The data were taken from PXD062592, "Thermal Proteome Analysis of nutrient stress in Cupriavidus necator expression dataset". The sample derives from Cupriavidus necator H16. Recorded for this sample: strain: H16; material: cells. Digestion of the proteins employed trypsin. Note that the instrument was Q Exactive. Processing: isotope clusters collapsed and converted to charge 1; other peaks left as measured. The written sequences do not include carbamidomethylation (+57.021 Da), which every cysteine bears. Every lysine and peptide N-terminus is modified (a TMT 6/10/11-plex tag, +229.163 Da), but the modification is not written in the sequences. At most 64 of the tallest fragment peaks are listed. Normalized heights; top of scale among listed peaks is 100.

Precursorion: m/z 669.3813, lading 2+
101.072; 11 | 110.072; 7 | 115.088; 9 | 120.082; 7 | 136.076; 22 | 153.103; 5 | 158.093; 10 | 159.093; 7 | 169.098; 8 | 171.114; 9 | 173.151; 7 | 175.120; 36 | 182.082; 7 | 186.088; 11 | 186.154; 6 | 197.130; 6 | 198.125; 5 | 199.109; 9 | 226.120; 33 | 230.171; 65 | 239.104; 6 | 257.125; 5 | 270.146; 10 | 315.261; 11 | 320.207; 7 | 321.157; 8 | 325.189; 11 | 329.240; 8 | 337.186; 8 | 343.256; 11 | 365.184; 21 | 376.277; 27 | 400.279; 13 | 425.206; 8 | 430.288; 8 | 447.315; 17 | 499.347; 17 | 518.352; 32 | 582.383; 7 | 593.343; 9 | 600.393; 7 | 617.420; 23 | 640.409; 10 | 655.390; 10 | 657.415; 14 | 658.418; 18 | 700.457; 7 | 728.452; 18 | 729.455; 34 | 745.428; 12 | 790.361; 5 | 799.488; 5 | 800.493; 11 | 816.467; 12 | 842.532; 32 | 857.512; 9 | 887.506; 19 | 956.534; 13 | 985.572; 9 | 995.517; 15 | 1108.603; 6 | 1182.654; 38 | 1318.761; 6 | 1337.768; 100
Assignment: LSVSEAALYR
Confidence: 90%
Mods: only the fixed ones; Calculated mass: 1336.7554 Da; Error: -5.5 ppm; Cleavages seen: 6 of 9; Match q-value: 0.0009; Protein's organism: Cupriavidus necator; Order not shown by the fragments: V3-E5, L8-Y9
Interpreted peaks:
175.120,y1
593.343,y5
995.517,y9
343.256,b1
430.288,b2
745.428,b5
816.467,b6
887.506,b7
158.093,y1-NH3
321.157,y2-NH3
315.261,a1
1337.768,prec
136.076,Imm-Y
230.171,cleaved tag